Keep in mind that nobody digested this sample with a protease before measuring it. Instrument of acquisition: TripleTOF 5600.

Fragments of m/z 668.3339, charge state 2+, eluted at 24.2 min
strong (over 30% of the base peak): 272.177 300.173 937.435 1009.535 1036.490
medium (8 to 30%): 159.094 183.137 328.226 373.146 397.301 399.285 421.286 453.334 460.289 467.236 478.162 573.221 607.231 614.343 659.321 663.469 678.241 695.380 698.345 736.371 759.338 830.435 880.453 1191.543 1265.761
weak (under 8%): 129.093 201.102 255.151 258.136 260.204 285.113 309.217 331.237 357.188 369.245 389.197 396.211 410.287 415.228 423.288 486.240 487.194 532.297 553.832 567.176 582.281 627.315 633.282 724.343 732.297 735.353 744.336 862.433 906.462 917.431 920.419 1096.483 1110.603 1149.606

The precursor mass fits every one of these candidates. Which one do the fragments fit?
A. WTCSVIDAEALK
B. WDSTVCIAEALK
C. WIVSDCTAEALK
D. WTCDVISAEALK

C

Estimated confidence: 0.99
Peak labels:
- y10, 1036.49
- a2, 272.18
- y9, 937.44
- b2, 300.17
- Imm-W, 159.09
- y4, 460.29
- prec-H2O++, 659.32
- y6-H2O, 614.34
- y9-NH3, 920.42
- y7, 735.35
- y11, 1149.61
- internal IVSD, 415.23
- y3, 331.24
- y2, 260.20